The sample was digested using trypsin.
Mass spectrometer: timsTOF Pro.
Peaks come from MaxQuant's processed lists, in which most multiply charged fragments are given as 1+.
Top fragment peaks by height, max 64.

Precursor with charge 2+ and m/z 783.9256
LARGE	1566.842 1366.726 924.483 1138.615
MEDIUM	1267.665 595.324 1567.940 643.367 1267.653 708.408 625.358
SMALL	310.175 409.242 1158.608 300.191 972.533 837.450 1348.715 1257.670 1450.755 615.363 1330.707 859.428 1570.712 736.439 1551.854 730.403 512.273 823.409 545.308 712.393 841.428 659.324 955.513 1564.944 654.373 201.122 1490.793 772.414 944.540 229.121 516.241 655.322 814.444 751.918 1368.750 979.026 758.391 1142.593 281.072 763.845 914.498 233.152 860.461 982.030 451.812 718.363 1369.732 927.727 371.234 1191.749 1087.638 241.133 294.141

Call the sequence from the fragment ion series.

The uncharged mass of the precursor at m/z 783.9256 (2+) is 1565.837 Da.

y ions read from the C-terminal end; the starting point is water plus a proton (19.018):
y2 310.175: +291.157 = a mass that would fit K + Y
y3 409.242: +99.067 = V
y4 595.324: +186.082 = W
y5 708.408: +113.084 = L/I
y6 837.450: +129.042 = E
y7 924.483: +87.033 = S
y? 1138.615: +214.132 = a mass that would fit L/I + T
y? 1267.653: +129.038 = E
y? 1366.726: +99.073 = V
The last y ion falls 200.12 short of MH+, which corresponds to a mass that would fit L/I + S, or T + V

b series, reading in from the N-terminus, initial value a proton (1.007):
b2 201.122: +200.115 = a mass that would fit L/I + S, or T + V
b3 300.191: +99.069 = V
b? 643.367: +343.176 = an unassigned stretch
b? 730.403: +87.036 = S
b? 859.428: +129.025 = E
b? 1158.608: +299.180 = a mass that would fit L/I + W
b? 1257.670: +99.062 = V
From the last b ion to the whole peptide (MH+ - H2O): 291.16 = a mass that would fit K + Y

Result: <200.115>VE<214.132>SELWV<291.157>, incomplete where a mass is shown. Each L may be isoleucine.

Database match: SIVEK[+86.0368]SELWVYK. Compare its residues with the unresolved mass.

The gap of 200.115 is SI, calculated 200.116.
The gap of 214.132 is K[+86.0368], calculated 214.132.
The gap of 291.157 is YK, calculated 291.158.
Its calculated mass is 1565.834 Da, and the precursor gives 1565.837.

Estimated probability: 0.90
Marked peaks:
prec 1566.842
y10 1366.726
y7 924.483
y8 1138.615
y4 595.324
b5 643.367
y9 1267.653
y5 708.408
b5-H2O 625.358
y2 310.175
y3 409.242
b9 1158.608
b3 300.191
b8 972.533
y6 837.450
y10-H2O 1348.715
b10 1257.670
b7 859.428
b6 730.403
b6-H2O 712.393
b7-H2O 841.428
b8-NH3 955.513
b2 201.122